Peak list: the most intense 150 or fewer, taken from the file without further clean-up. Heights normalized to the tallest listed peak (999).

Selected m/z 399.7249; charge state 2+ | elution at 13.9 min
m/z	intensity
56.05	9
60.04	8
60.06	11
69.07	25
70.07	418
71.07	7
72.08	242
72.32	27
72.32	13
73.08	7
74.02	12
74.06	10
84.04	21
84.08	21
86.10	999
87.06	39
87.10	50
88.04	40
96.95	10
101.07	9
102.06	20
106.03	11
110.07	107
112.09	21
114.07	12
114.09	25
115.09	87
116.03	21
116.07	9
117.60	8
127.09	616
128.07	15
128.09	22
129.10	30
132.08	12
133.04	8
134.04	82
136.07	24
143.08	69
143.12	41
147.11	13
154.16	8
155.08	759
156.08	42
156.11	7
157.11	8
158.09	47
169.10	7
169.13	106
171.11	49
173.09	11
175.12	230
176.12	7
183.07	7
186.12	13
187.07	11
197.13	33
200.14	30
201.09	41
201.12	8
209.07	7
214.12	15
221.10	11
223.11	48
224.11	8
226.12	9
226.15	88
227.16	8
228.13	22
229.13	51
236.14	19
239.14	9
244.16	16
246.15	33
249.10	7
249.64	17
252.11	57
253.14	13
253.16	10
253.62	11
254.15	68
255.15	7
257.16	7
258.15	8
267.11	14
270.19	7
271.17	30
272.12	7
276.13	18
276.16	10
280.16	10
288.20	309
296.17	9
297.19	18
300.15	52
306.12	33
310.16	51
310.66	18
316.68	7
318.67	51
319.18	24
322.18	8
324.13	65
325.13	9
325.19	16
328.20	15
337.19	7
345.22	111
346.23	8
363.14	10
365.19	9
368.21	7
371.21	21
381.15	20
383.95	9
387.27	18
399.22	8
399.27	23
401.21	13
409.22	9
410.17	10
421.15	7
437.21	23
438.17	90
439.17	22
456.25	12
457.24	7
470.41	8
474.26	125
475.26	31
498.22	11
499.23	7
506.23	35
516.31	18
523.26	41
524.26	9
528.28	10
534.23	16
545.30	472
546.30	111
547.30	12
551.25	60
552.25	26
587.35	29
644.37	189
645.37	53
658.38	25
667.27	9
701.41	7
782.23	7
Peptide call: GPVAEVAR (99%)
Elemental formula: C34H59N11O11
Precursor error: -5.4 ppm
Intensity explained: 56%
Backbone bonds with an ion: 7 of 7
Organism: Nitrospira moscoviensis
Residues whose order the peaks leave open: none
Peaks accounted for: imm P 70.07 | imm P isotope 71.07 | imm V 72.08 | imm V isotope 73.08 | imm E-H2O 84.04 | imm E 102.06 | imm R-NH3 112.09 | a2 127.09 | a2 isotope 128.09 | int VA-CO 143.12 | b2 155.08 | b2 isotope 156.08 | y1-H2O 157.11 | y1-NH3 158.09 | int PV-CO 169.13 | int VA 171.11 | int AE-CO 173.09 | y1 175.12 | y1 isotope 176.12 | int AE-H2O 183.07 | int PV 197.13 | int AE 201.09 | a3 226.15 | a3 isotope 227.16 | y2-NH3 229.13 | b3-H2O 236.14 | y2 246.15 | b3 254.15 | b3 isotope 255.15 | a4 297.19 | int VAE 300.15 | b4 325.19 | y3-NH3 328.20 | y3 345.22 | y3 isotope 346.23 | y7++ 371.21 | int VAEV 399.22 | y4-H2O 456.25 | y4-NH3 457.24 | y4 474.26 | y4 isotope 475.26 | y5-NH3 528.28 | y5 545.30 | y5 isotope 546.30 | y5 2nd isotope 547.30 | y6 644.37 | y6 isotope 645.37

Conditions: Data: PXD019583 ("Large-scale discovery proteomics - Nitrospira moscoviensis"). Source species: Nitrospira moscoviensis. Protease for the digest: trypsin. The instrument was Q Exactive.